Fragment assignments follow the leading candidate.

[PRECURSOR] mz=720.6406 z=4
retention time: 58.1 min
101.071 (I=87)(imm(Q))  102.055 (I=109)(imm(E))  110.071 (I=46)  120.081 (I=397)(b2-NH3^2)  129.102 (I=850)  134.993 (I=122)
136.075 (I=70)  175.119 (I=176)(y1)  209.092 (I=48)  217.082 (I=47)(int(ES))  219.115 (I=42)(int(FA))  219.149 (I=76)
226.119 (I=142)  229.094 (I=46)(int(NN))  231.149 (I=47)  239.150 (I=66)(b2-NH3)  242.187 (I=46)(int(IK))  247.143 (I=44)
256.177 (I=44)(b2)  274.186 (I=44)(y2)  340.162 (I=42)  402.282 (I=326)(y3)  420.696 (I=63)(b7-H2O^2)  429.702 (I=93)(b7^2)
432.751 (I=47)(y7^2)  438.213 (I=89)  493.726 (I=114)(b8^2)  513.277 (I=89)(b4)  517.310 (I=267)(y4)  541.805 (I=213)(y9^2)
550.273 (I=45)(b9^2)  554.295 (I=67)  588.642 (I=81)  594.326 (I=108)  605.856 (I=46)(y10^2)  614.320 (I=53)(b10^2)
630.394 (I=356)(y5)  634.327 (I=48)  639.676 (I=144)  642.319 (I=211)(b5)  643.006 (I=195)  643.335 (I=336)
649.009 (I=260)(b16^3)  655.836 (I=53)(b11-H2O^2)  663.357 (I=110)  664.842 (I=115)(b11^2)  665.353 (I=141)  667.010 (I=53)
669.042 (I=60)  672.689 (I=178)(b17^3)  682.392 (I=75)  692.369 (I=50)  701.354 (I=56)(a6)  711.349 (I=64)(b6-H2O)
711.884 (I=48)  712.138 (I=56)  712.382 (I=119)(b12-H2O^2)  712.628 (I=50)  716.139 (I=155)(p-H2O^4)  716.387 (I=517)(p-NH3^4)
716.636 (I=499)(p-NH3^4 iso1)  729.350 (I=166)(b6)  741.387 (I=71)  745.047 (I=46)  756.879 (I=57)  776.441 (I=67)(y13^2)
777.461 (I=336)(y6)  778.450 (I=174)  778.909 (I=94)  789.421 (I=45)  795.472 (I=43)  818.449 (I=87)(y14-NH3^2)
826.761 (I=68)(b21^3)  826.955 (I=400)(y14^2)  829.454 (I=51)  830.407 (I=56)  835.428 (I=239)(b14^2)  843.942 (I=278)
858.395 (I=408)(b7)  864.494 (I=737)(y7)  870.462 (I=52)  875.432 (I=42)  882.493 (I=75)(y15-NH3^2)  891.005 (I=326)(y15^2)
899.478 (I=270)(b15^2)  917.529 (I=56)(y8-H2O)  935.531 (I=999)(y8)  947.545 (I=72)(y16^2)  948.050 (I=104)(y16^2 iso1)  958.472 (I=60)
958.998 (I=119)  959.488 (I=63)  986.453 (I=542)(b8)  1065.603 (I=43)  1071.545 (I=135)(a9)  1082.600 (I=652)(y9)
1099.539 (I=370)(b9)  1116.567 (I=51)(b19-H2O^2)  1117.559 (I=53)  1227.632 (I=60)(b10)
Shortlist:
1. VRQEESEQIKTLNNKFASFIDKVR (confidence 99%)
PTMs: none | Elemental formula: C126H207N37O40 | Precursor error: +1.1 ppm | Organism: Homo sapiens

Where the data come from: The sample material stems from Homo sapiens. Conditions of this sample: run type: fraction series; material: ureter tissue; clinical group: healthy; extract: whole tissue protein extract, OFFGel isoelectric focusing prefractionation, tryptic digest; method: Q Exactive, 120 min reversed-phase gradient, DDA; fraction: OFFGel fraction 3. Proteins were cut into peptides with trypsin. Fragmentation | HCD.